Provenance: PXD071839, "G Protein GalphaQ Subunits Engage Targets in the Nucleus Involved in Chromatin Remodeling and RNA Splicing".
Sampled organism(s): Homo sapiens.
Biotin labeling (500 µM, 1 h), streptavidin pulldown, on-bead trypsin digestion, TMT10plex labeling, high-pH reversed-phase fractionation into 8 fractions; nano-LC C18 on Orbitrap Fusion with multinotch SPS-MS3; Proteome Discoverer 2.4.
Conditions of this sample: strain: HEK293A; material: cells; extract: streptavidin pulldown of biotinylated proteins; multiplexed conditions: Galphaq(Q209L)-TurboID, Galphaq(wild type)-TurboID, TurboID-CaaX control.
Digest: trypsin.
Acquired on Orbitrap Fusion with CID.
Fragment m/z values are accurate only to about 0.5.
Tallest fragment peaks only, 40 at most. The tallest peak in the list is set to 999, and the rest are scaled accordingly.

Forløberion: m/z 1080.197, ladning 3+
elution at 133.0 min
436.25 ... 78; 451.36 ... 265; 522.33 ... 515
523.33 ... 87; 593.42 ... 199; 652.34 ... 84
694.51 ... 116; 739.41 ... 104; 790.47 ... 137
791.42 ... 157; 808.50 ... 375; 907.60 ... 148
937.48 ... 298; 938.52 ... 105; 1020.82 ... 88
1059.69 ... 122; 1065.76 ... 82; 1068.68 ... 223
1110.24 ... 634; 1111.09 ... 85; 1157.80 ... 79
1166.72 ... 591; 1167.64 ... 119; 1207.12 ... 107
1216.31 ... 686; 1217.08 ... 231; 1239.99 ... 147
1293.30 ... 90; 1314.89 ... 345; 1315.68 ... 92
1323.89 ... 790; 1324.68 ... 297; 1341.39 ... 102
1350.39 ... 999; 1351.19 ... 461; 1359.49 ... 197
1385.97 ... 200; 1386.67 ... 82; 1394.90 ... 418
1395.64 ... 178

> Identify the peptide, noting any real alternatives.
[TMTpro]-MSESPTPC[Carbamidomethyl]SGSSFEETEALVNTAAK[TMTpro] (near certain)

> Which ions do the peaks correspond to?
1323.89 = b22++; 1216.31 = b20++; 1110.24 = b18++; 1166.72 = b19++; 522.33 = y2; 1394.90 = b24++; 808.50 = y5; 1314.89 = b22-H2O++; 937.48 = b6; 451.36 = y1; 593.42 = y3; 1359.49 = b23++; 791.42 = y5-NH3; 907.60 = y6; 790.47 = y12++ or y5-H2O; 694.51 = y4; 1207.12 = b20-H2O++; 938.52 = b6 iso1; 739.41 = b4; 652.34 = b3; 1065.76 = b17-H2O++; 1157.80 = b19-H2O++; 436.25 = b1

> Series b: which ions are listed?
b1, b3, b4, b6, b18, b19, b20, b22, b23 and b24.

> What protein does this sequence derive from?
Transforming acidic coiled-coil-containing protein 2 (TACC2, O95359), residues 2566 to 2590.

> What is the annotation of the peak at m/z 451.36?
m/z 451.36: y1, the last residue (K), charge 1+.

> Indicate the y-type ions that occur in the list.
y1, y2, y3, y4, y5 and y6.